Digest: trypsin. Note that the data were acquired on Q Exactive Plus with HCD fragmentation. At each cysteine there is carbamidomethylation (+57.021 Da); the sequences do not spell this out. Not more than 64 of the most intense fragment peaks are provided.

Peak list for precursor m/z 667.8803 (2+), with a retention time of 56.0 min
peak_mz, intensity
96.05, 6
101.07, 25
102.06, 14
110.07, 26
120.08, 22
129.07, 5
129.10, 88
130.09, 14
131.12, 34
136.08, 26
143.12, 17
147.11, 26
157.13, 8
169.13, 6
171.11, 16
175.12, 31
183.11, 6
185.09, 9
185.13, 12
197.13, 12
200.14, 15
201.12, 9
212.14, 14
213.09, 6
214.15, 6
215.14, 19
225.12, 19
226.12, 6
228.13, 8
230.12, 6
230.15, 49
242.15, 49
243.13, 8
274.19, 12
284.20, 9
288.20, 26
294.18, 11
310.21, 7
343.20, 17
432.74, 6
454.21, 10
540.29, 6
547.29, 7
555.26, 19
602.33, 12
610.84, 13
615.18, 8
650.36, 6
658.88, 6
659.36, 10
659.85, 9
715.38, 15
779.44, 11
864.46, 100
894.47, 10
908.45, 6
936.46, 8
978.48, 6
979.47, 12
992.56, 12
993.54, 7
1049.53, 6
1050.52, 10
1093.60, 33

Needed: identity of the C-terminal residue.
Residue: lysine (K).

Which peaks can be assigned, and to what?
y1 +K (147.11), y2 +F (294.18), y3 +C (454.21), y4 +T (555.26), y7 +PVI (864.46), y7++ (432.74), y8 +K (992.56), y9 +T (1093.60), b2 +LQ (242.15), b3 +T (343.20), y1-H2O (129.10), y1-NH3 (130.09), y10-H2O++ (602.33), b2-NH3 (225.12), a2 (214.15), int. PVI (310.21), immonium Q (101.07), immonium F (120.08)

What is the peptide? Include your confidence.
LQTKPVITCFK
Confidence: 99%
Other possibilities: n/a

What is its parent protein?
Tetraspanin-6 (TSPAN6, O43657), residues 8 to 18.